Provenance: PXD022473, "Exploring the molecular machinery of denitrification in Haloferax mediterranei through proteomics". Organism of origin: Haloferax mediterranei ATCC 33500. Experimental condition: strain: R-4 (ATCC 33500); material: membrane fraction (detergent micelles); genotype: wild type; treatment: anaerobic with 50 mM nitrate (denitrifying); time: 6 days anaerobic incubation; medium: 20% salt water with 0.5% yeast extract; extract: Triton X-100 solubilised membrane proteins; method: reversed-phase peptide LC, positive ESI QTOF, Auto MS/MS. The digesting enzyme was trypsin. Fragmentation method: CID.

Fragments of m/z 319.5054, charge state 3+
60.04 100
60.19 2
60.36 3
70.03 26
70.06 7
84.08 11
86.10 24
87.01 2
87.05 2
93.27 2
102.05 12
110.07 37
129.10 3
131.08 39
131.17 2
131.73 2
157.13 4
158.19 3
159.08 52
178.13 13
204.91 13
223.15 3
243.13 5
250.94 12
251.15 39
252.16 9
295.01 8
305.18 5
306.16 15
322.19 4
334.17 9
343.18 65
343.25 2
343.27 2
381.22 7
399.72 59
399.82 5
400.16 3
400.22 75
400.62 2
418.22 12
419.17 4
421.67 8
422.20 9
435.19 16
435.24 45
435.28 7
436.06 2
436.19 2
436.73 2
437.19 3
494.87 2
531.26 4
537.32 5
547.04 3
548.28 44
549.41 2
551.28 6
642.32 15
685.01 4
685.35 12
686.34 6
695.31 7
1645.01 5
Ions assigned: {"60.04": "a1", "86.10": "imm. L/I", "102.05": "imm. E", "110.07": "imm. H", "131.08": "a2", "159.08": "b2", "243.13": "internal-LE", "306.16": "y2", "334.17": "y5-H2O^2", "343.18": "y5^2", "399.72": "y6^2", "435.19": "y3", "435.24": "y7^2", "531.26": "y4-NH3", "548.28": "y4", "685.35": "y5"}
Top candidate: SALHLEMR
How sure: almost certain, 99%
Other candidates: none in contention
Mods: none | Error: +3.6 ppm | Bond coverage: 6 of 7 | From protein: Nitrous-oxide reductase (nosZ, I3R9L6) | Residues: 654-661 | Taxon: Haloferax mediterranei | Peptide ends: one end was not made by the enzyme